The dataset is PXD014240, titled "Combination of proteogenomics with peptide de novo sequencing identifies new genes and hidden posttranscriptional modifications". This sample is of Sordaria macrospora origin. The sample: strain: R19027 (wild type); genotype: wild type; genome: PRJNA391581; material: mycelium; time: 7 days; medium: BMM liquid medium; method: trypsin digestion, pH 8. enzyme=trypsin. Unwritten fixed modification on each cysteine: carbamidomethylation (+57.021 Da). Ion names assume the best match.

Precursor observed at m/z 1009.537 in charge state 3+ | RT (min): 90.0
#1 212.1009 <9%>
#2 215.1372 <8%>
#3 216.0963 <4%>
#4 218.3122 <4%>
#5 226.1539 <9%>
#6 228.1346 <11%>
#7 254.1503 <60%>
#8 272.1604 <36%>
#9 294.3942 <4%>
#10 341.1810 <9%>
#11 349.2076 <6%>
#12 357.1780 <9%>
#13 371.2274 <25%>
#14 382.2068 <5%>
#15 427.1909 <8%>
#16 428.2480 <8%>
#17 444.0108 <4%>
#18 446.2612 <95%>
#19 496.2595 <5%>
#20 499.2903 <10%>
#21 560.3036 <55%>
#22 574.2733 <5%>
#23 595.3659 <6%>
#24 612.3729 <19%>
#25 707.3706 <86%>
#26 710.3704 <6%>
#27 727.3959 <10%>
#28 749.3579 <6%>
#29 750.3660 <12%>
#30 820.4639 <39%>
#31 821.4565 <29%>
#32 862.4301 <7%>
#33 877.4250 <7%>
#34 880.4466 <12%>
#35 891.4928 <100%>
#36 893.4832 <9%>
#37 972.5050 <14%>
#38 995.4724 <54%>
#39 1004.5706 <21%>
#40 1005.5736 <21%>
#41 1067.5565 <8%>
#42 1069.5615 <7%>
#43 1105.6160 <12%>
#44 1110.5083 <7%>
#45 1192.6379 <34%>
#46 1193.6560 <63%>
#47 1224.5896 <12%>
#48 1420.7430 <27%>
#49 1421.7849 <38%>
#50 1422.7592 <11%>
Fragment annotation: y8 (891.4928), y4 (446.2612), y6 (707.3706), b3-18 (254.1503), y5 (560.3036), y7 (820.4639), b3 (272.1604), y11 (1192.6379), y13 (1420.7430), b4 (371.2274), y9 isotope (1005.5736), y9 (1004.5706), b6 (612.3729), y10 (1105.6160), int VQ (228.1346), b7 (727.3959), b5 (499.2903), int PK (226.1539), int DPK (341.1810), int PN (212.1009), int QID (357.1780), int PNNT (427.1909), y4-18 (428.2480), int TI (215.1372), b10 (1067.5565), b7-17 (710.3704), y3 (349.2076), int NT (216.0963)
Best match: GTIVQIDPKDPNNTIDISTLALFNPTTK, firm
Mods: none
Theoretical neutral mass: 3025.5972 Da
Explained intensity: 70%
Backbone bonds with an ion: 16 of 27
Taxon: Sordaria macrospora
Order not fixed by the main ion series: G1-I3, P8-D10, P11-I15, D16-I17, T26-K28